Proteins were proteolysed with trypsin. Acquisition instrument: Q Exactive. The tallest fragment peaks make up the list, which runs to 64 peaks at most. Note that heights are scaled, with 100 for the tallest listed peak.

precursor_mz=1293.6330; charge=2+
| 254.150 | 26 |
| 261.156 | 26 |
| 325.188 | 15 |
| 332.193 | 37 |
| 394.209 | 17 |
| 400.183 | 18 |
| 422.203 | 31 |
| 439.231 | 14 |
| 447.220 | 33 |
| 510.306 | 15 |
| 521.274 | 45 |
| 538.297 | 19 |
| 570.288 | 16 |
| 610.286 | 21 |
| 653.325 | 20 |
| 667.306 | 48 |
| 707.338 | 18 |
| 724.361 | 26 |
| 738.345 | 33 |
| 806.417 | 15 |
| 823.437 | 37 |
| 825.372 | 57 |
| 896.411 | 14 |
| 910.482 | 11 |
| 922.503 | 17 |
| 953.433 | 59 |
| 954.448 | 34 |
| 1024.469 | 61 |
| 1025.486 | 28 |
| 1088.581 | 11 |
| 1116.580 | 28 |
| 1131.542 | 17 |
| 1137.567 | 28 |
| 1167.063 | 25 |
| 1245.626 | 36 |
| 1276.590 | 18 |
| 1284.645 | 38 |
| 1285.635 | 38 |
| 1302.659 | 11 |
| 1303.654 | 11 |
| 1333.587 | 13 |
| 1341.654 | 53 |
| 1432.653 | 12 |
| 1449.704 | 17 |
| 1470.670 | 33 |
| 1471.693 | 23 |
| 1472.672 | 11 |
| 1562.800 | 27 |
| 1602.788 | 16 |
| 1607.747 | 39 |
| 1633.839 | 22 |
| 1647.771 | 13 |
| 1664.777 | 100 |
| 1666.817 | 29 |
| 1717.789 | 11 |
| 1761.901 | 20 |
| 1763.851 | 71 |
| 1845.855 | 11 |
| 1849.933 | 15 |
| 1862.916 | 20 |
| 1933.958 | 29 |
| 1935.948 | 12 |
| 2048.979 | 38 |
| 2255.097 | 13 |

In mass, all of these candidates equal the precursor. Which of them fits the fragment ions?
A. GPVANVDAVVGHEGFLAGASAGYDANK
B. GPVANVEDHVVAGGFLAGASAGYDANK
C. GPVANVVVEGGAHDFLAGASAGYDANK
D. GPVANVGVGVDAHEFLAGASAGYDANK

Answer: A

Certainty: confident
Peak annotations: 261.16: y2 +NK | 332.19: y3 +A | 447.22: y4 +D | 610.29: y5 +Y | 667.31: y6 +G | 738.35: y7 +A | 825.37: y8 +S | 896.41: y9 +A | 953.43: y10 +G | 1024.47: y11 +A | 1137.57: y12 +L | 1284.65: y13 +F | 1341.65: y14 +G | 1470.67: y15 +E | 1607.75: y16 +H | 1664.78: y17 +G | 1763.85: y18 +V | 1862.92: y19 +V | 1933.96: y20 +A | 2048.98: y21 +D | 1131.54: y23 2+ +NV | 1167.06: y24 2+ +A | 254.15: b3 +GPV | 325.19: b4 +A | 439.23: b5 +N | 538.30: b6 +V | 653.33: b7 +D | 724.36: b8 +A | 823.44: b9 +V | 922.50: b10 +V | 1116.58: b12 +GH | 1245.63: b13 +E | 1302.66: b14 +G | 1449.70: b15 +F | 1562.80: b16 +L | 1633.84: b17 +A | 1761.90: b19 +GA | 2255.10: b24 | 1647.77: y17-NH3 | 1845.86: y19-NH3 | 422.20: b5-NH3 | 521.27: b6-NH3 | 707.34: b8-NH3 | 806.42: b9-NH3 | 1285.64: b14-NH3 | 510.31: a6 | 1088.58: a12 | 400.18: internal ANVD | 1303.65: b14 M+1